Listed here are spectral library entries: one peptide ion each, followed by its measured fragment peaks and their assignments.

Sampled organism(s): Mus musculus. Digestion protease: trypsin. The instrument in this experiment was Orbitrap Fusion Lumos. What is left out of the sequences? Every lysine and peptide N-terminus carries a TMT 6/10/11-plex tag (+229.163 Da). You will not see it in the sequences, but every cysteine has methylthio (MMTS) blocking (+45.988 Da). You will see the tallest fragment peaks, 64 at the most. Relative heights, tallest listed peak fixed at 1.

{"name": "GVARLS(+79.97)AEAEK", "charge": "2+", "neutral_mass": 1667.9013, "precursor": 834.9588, "peakList": [[175.119, 0.010], [230.170, 0.087, "whole tag"], [376.275, 0.037, "y1"], [576.356, 0.020, "y3"], [613.398, 0.014, "b4"], [707.406, 0.011], [764.958, 0.016], [771.972, 0.032], [776.435, 0.024, "y5"], [776.963, 0.038], [777.456, 0.100], [785.969, 1.000, "p-H3PO4++"], [794.974, 0.253], [795.501, 0.024, "b6-H3PO4"], [845.457, 0.011, "y6-H3PO4"], [958.539, 0.013, "y7-H3PO4"], [995.581, 0.014, "b8-H3PO4"], [1195.661, 0.014, "b10-H3PO4"], [1213.672, 0.032], [1230.696, 0.010], [1341.765, 0.010], [1395.779, 0.013], [1396.778, 0.013], [1412.803, 0.039], [1413.803, 0.058], [1416.812, 0.033], [1431.813, 0.013], [1441.799, 0.016], [1442.803, 0.016]]}
Est. probability: 0.99

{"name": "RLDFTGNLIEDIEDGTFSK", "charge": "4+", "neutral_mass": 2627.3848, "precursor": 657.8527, "peakList": [[102.055, 0.050, "E immonium"], [120.081, 0.231, "F immonium"], [178.323, 0.171], [201.123, 0.044], [221.128, 0.051], [230.077, 0.085], [230.170, 0.263, "whole tag"], [301.114, 0.050], [358.161, 0.046, "internal IED"], [367.124, 0.039], [376.275, 0.404, "y1"], [423.812, 0.032], [433.234, 0.033, "y6-H2O++"], [463.307, 0.553, "y2"], [475.344, 0.092], [503.287, 0.039], [507.857, 0.446], [517.284, 0.302, "b7++"], [543.375, 0.853], [557.386, 0.037], [559.829, 0.167], [561.299, 0.063], [573.827, 0.526, "b8++"], [600.889, 0.079], [610.376, 0.260, "y3"], [614.381, 0.058, "b3"], [622.412, 0.049], [630.369, 0.201, "b9++"], [643.356, 0.048], [649.398, 0.126], [651.858, 0.035], [670.433, 0.035], [675.354, 0.055], [678.876, 0.043], [693.449, 0.031], [694.890, 0.169, "b10++"], [710.873, 0.121], [711.423, 0.069, "y4"], [733.533, 0.056], [743.399, 0.045, "b11-H2O++"], [750.434, 0.047, "y5-H2O"], [752.403, 1.000, "b11++"], [767.415, 0.093], [768.444, 0.056, "y5"], [794.948, 0.032], [808.945, 0.068, "b12++"], [865.460, 0.075, "y6-H2O"], [873.467, 0.064, "b13++"], [873.969, 0.100, "b13++ isotope"], [883.471, 0.130, "y6"], [917.654, 0.049], [930.627, 0.034], [939.543, 0.034], [994.502, 0.076, "y7-H2O"], [1001.510, 0.040, "b16-NH3++"], [1012.514, 0.052, "y7"], [1014.706, 0.138], [1033.562, 0.085, "b7"], [1118.653, 0.032, "a8"], [1146.644, 0.056, "b8"], [1156.686, 0.053], [1157.683, 0.120], [1160.692, 0.105], [1503.799, 0.043, "b11"]]}
Est. probability: 0.99

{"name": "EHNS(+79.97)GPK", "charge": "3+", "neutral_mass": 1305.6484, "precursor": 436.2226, "peakList": [[110.071, 0.237, "H immonium"], [173.149, 0.043], [175.119, 0.065], [176.159, 0.045], [178.322, 0.238], [184.071, 0.062], [230.170, 0.660, "whole tag"], [234.642, 0.489], [237.167, 0.478, "y2++"], [241.093, 0.046], [247.196, 0.051], [248.180, 0.061], [248.639, 0.318, "b2++"], [257.152, 0.038], [257.165, 0.044, "y3-NH3++"], [296.656, 0.052, "b3-H2O++"], [300.189, 0.059, "y4-H3PO4++"], [305.661, 0.421, "b3++"], [313.243, 0.042], [318.177, 0.062], [325.167, 0.051], [331.165, 0.065], [331.179, 0.060], [331.218, 0.158, "a1"], [331.658, 0.149], [332.174, 0.039], [334.700, 0.493], [340.171, 0.376, "b4-H3PO4++"], [340.184, 0.137], [346.171, 0.108], [354.684, 0.292], [357.210, 0.058, "y5-H3PO4++"], [359.212, 0.602, "b1"], [359.677, 0.040], [360.169, 0.091], [368.682, 0.238, "b5-H3PO4++"], [376.275, 0.749, "y1"], [384.754, 0.039], [386.260, 0.088], [387.285, 0.172], [388.556, 0.121], [391.885, 0.073], [397.561, 0.075], [397.889, 0.071], [400.748, 0.099], [403.563, 0.422, "p-H3PO4+++"], [418.296, 0.039], [425.826, 0.115], [443.837, 0.052], [468.276, 0.247, "a2"], [473.327, 1.000, "y2"], [475.343, 0.040], [485.778, 0.047], [496.271, 0.785, "b2"], [513.297, 0.198], [526.279, 0.056], [530.349, 0.355, "y3"], [540.333, 0.039], [599.370, 0.277, "y4-H3PO4"], [610.313, 0.135, "b3"], [627.365, 0.071], [713.413, 0.084, "y5-H3PO4"], [719.330, 0.057], [736.357, 0.057, "b5-H3PO4"]]}
Est. probability: 0.99